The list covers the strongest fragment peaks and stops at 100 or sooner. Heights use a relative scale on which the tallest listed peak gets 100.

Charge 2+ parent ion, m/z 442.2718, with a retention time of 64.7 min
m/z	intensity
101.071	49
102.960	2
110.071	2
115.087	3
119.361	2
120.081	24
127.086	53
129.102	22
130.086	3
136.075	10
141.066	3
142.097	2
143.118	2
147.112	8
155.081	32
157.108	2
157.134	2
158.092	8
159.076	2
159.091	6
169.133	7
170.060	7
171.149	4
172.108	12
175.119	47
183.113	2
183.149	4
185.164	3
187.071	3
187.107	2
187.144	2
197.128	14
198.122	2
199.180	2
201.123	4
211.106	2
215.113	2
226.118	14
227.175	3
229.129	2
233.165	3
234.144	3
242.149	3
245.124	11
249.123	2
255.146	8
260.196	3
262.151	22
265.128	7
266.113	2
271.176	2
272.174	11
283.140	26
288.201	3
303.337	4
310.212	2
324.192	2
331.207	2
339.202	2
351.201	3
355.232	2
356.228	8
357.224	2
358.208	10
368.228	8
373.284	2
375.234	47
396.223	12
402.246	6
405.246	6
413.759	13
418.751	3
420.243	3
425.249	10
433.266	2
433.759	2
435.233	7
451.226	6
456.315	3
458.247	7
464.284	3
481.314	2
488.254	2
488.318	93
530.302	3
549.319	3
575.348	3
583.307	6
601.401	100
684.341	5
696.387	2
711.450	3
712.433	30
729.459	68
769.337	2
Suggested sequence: GPQLILSR
Confidence: 99%
Elemental formula: C39H70N12O11
Intensity explained: 72%
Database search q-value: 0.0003
Measured neutral mass: 882.529 Da
Order taken from the database: none
Labelled peaks: 101.071 immonium Q, 127.086 a2, 155.081 b2, 157.108 y1-H2O, 158.092 y1-NH3, 175.119 y1, 183.113 internal-LS-H2O, 198.122 internal-PQ-CO, 199.180 internal-LI-CO, 201.123 internal-LS, 226.118 internal-PQ, 227.175 internal-LI, 242.149 internal-QL, 245.124 y2-NH3, 255.146 a3, 262.151 y2, 265.128 b3-H2O, 266.113 b3-NH3, 283.140 b3, 339.202 internal-PQL, 355.232 internal-QLI, 356.228 y6-H2O++, 357.224 y3-H2O, 358.208 y3-NH3, 368.228 a4, 375.234 y3, 396.223 b4, 405.246 y7-NH3++, 413.759 y7++, 433.266 p-H2O++, 433.759 p-NH3++, 488.318 y4, 601.401 y5, 711.450 y6-H2O, 712.433 y6-NH3, 729.459 y6

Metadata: The peptides come from proteins digested with trypsin. The experiment used Q Exactive HF as its mass spectrometer.